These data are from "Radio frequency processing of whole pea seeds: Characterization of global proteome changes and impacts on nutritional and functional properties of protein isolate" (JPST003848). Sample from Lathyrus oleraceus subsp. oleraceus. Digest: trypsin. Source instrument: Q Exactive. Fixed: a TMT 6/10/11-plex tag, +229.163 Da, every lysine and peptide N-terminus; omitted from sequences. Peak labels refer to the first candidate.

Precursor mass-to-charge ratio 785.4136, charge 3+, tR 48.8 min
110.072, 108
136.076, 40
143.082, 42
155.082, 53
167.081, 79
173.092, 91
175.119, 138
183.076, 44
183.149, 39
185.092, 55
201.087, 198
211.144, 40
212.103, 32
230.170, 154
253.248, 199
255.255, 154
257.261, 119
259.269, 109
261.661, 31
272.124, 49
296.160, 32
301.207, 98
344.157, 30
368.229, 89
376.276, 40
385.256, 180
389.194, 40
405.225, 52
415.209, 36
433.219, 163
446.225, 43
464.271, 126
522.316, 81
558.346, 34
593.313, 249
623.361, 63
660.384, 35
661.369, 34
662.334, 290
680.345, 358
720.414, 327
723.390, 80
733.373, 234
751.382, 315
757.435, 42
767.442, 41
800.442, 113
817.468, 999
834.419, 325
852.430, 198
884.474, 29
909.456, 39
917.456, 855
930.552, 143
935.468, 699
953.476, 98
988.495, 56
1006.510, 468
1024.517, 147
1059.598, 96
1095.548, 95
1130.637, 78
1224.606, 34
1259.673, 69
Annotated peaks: 175.119 -> y1+ +R, 385.256 -> y3+ +PI, 522.316 -> y4+ +H, 261.661 -> y4++, 623.361 -> y5+ +T, 720.414 -> y6+ +P, 817.468 -> y7+ +P, 930.552 -> y8+ +L, 1059.598 -> y9+ +E, 1130.637 -> y10+ +A, 1259.673 -> y11+ +E, 301.207 -> b1+ +A, 464.271 -> b2+ +Y, 593.313 -> b3+ +E, 680.345 -> b4+ +S, 751.382 -> b5+ +A, 852.430 -> b6+ +T, 953.476 -> b7+ +T, 1024.517 -> b8+ +A, 1095.548 -> b9+ +A, 368.229 -> y3-NH3+, 800.442 -> y7-NH3+, 662.334 -> b4-H2O+, 733.373 -> b5-H2O+, 834.419 -> b6-H2O+, 935.468 -> b7-H2O+, 1006.510 -> b8-H2O+, 723.390 -> a5+, 143.082 -> internal AA, 155.082 -> internal AT-H2O, 173.092 -> internal AT, 183.076 -> internal AE-H2O, 183.149 -> internal LP-CO, 201.087 -> internal AE, 211.144 -> internal LP, 272.124 -> internal AAE, 296.160 -> internal PPT, 433.219 -> internal PPTH, 110.072 -> immonium H, 136.076 -> immonium Y, 230.170 -> cleaved tag
Suggested sequence: AYESATTAAEAELPPTHPIR
Chance of being right: 99%
Calculated mass: 2353.2117 Da
Precursor mass error: +3.1 ppm
Explained intensity: 77%
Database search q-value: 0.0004
Source protein: 14-3-3 domain-containing protein (KIW84_057614, A0A9D4X6D3)
Species: Pisum sativum